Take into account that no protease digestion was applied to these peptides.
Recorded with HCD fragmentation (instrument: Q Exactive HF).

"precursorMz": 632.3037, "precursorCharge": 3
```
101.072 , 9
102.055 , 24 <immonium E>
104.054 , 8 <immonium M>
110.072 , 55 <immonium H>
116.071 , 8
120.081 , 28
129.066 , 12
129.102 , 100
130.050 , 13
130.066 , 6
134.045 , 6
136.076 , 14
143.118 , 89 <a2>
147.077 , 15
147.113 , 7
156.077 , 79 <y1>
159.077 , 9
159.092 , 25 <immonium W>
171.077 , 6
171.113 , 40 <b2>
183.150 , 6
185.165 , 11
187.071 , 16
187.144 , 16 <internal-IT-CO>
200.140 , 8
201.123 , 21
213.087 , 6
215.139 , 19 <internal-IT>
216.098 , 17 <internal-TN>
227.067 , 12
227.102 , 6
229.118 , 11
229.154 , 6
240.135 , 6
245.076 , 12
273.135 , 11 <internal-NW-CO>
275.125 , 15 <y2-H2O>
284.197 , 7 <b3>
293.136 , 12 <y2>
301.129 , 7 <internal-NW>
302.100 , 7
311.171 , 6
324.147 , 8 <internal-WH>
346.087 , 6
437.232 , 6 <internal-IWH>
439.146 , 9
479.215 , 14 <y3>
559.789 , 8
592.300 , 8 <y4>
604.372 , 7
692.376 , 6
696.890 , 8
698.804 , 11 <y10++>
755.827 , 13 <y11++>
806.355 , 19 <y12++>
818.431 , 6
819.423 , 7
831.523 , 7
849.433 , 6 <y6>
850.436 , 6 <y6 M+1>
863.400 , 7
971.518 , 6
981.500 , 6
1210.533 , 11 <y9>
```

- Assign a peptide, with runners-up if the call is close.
  GIITNWDDMEKIWHH, very strong